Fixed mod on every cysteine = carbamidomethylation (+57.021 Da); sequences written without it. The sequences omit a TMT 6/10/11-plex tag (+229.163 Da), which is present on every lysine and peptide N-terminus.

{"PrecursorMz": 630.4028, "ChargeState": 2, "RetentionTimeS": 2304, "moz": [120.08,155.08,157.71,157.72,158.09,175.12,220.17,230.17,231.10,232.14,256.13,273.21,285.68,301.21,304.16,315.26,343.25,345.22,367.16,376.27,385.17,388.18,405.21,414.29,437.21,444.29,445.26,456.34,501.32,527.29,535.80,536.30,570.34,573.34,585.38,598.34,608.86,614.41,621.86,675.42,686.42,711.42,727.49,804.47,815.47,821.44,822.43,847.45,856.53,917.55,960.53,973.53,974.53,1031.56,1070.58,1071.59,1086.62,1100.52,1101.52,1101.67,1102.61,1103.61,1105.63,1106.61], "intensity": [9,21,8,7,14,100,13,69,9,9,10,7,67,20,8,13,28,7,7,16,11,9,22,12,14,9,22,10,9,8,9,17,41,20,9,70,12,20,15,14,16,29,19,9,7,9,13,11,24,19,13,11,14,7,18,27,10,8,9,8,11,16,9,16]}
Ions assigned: 376.27 y1 +K, 675.42 y4 +ALD, 804.47 y5 +E, 917.55 y6 +I, 343.25 b1 +L, 456.34 b2 +I, 585.38 b3 +E, 315.26 a1, 230.17 intact tag
Candidate: LIEALDK 0.25; or IIEGLEK 0.05
Another sequence also explains some of the peaks.

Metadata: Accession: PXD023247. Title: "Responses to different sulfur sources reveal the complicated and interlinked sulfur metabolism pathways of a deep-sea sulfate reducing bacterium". Species sampled: Oceanidesulfovibrio marinus. Conditions of this sample: run type: fraction series; strain: CS1; material: cells. Digestion protease: trypsin. Instrument used: Q Exactive Plus. Fragmentation used: HCD.